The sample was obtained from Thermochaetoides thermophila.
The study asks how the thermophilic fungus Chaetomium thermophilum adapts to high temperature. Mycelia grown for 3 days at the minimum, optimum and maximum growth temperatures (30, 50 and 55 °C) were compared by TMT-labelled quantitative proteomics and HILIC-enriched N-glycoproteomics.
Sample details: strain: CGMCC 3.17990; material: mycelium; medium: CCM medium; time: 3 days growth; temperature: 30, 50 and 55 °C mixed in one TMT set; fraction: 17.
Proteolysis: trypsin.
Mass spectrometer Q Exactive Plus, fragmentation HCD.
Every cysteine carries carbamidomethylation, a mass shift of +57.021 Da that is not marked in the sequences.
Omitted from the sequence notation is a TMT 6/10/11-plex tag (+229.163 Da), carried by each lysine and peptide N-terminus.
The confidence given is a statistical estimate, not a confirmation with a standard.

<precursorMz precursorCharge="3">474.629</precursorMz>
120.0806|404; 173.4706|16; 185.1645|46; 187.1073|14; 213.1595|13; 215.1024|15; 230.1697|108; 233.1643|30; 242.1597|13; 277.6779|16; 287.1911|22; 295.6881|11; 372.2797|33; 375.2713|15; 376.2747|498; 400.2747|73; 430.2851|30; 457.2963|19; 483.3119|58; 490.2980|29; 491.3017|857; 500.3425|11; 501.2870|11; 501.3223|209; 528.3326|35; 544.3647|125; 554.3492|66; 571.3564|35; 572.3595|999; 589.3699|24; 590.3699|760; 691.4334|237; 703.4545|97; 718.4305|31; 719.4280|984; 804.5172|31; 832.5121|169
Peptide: GITAFIVDK (0.99)
Mods: only the fixed ones | Chemical formula: C61[13C]8H114N12[15N]2O17 | Intensity explained: 95% | Cleavages seen: 8 of 8 | Taxon: Chaetomium thermophilum | Precursor neutral mass: 1420.865 Da | Order taken from the database: none
Ions assigned: 120.08 Imm-F; 185.16 int. IV-CO; 187.11 int. VD-CO; 213.16 int. IV; 215.10 int. VD; 230.17 tag ion; 287.19 b1; 295.69 y3++; 372.28 a2; 376.27 y1; 400.27 b2; 483.31 b3-H2O; 491.30 y2; 501.32 b3; 544.36 a4; 554.35 b4-H2O; 572.36 b4; 590.37 y3; 691.43 a5; 703.45 y4; 719.43 b5; 804.52 a6; 832.51 b6